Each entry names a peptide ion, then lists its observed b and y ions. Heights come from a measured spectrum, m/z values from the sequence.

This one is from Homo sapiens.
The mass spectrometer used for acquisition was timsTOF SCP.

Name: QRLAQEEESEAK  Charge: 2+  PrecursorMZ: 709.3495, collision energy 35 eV
398.251 690 b3
469.288 812 b4
563.267 926 y5
597.347 560 b5
692.310 179 y6
726.389 999 b6
821.352 317 y7
1133.532 609 y10
1271.586 171 b11

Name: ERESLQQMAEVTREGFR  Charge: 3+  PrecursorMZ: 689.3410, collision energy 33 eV
379.209 511 y3
415.194 436 b3
432.738 999 y7^2+
436.217 557 b7^2+
501.737 505 b8^2+
508.251 321 y4
532.778 517 y9^2+
615.310 201 b5
726.357 574 y12^2+
743.368 161 b6
765.400 52 y6
826.415 539 y14^2+
871.427 207 b7

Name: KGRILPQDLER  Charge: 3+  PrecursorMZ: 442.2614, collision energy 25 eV
175.119 51 y1
304.162 542 y2
417.246 344 y3
532.273 485 y4
568.393 999 b5
598.841 593 y10^2+
660.331 322 y5

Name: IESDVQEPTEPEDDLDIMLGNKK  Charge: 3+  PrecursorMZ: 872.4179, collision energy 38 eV
243.134 403 b2
330.166 337 b3
345.702 762 y6^2+
389.251 278 y3
445.193 525 b4
446.272 207 y4
459.758 418 y8^2+
544.261 896 b5
559.356 289 y5
573.813 426 y10^2+
672.320 470 b6
690.397 196 y6
695.848 215 y12^2+
744.374 833 y13^2+
801.362 437 b7
803.481 92 y7
808.895 189 y14^2+
907.946 999 y16^2+
918.508 400 y8
972.467 274 y17^2+
999.463 96 b9
1031.592 200 y9
1036.496 207 y18^2+
1086.031 348 y19^2+
1128.505 96 b10
1143.544 351 y20^2+
1146.619 159 y10
1187.060 351 y21^2+
1251.581 318 y22^2+

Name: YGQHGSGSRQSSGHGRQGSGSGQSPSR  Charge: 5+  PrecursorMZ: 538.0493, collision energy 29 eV
262.151 145 y2
349.151 197 b3
359.204 653 y3
359.678 237 y7^2+
387.662 289 b8^2+
431.704 224 y9^2+
446.236 999 y4
465.712 88 b9^2+
486.210 252 b4
543.231 124 b5
574.294 279 y5
630.263 117 b6
630.806 225 y13^2+
631.316 124 y6
645.284 164 b13^2+
718.348 153 y7
727.846 201 y15^2+
742.325 233 b15^2+
814.878 227 y17^2+
862.401 180 y9
878.907 122 y18^2+
884.405 105 b17^2+
919.423 162 y10

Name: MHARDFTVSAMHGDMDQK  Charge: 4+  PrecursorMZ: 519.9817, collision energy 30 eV
269.107 299 b2
275.171 369 y2
306.140 434 b5^2+
340.144 479 b3
379.674 381 b6^2+
390.198 467 y3
415.677 450 y7^2+
430.198 495 b7^2+
479.732 348 b8^2+
496.245 176 b4
516.716 569 y9^2+
521.239 999 y4
523.248 843 b9^2+
558.766 774 b10^2+
560.232 463 y10^2+
609.766 397 y11^2+
611.272 119 b5
624.287 405 b11^2+
636.266 184 y5
660.290 655 y12^2+
692.816 495 b12^2+
693.287 319 y6
721.327 520 b13^2+
758.340 712 b6
778.840 688 b14^2+
791.337 217 y14^2+
830.346 479 y7
859.388 188 b7
958.456 233 b8
961.387 221 y8
1116.526 242 b10
1119.456 188 y10

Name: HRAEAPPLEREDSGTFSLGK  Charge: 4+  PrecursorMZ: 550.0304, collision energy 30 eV
204.134 259 y2
247.627 728 b4^2+
283.146 442 b5^2+
317.218 451 y3
331.672 353 b6^2+
365.204 356 b3
380.198 372 b7^2+
404.250 530 y4
436.741 326 b8^2+
456.227 198 y9^2+
494.247 779 b4
501.262 381 b9^2+
551.319 104 y5
565.284 999 b5
652.366 180 y6
662.337 177 b6
663.320 317 y12^2+
701.347 362 b12^2+
709.388 314 y7
719.862 280 y13^2+
744.863 329 b13^2+
759.390 384 b7
768.389 959 y14^2+
773.374 317 b14^2+
796.420 213 y8
816.915 295 y15^2+
823.898 219 b15^2+
852.434 289 y16^2+
872.474 64 b8
911.447 168 y9
940.948 445 b17^2+
1040.490 97 y10
1535.770 104 y14

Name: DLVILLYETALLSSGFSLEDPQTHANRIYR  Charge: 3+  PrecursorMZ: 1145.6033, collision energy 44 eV
328.187 357 b3
441.271 999 b4
554.355 856 b5
579.810 388 y9^2+
628.336 401 y10^2+
667.439 464 b6
806.913 495 y13^2+
830.502 317 b7
850.429 424 y14^2+
952.474 366 y16^2+
959.545 459 b8
995.990 455 y17^2+
1039.506 428 y18^2+
1060.593 272 b9
1096.048 375 y19^2+
1131.630 473 b10
1152.590 339 y20^2+
1188.109 482 y21^2+
1238.633 334 y22^2+
1244.714 290 b11
1303.154 308 y23^2+
1384.686 259 y24^2+
1497.770 103 y26^2+

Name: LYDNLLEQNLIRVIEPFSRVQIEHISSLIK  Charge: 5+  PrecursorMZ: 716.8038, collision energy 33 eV
277.155 486 b2
392.182 460 b3
460.313 831 y4
463.769 999 y8^2+
506.225 911 b4
547.345 619 y5
619.309 769 b5
660.429 937 y6
877.502 760 y15^2+
914.004 999 b15^2+
942.023 601 y16^2+

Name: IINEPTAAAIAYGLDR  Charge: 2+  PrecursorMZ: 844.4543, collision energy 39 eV
227.175 680 b2
290.146 645 y2
341.218 567 b3
403.230 666 y3
460.251 858 y4
470.261 652 b4
623.315 659 y5
668.361 574 b6
694.352 957 y6
739.398 326 b7
807.436 999 y7
810.436 439 b8
878.473 326 y8
881.473 510 b9
949.510 468 y9
994.557 751 b10
1020.547 517 y10
1065.594 680 b11
1218.648 255 y12
1285.679 149 b13
1347.690 64 y13
1461.733 326 y14

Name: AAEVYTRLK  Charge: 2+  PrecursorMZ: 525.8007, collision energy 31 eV
272.124 726 b3
371.193 999 b4
517.346 922 y4
534.256 510 b5
680.409 789 y5
779.477 818 y6
791.405 391 b7
904.489 664 b8
908.520 454 y7
979.557 377 y8

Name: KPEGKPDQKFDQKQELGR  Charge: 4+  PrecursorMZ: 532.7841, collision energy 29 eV
232.140 293 y2
345.224 396 y3
376.701 432 b7^2+
412.219 500 b4
429.743 547 y7^2+
440.730 456 b8^2+
474.267 567 y4
540.314 341 b5
560.791 333 y9^2+
578.311 491 b10^2+
602.326 999 y5
635.825 428 b11^2+
730.421 404 y6
794.908 484 y13^2+
858.479 270 y7
858.955 452 y14^2+
880.452 539 b8
887.466 333 y15^2+
973.506 246 y8
1008.547 155 b9
1120.575 262 y9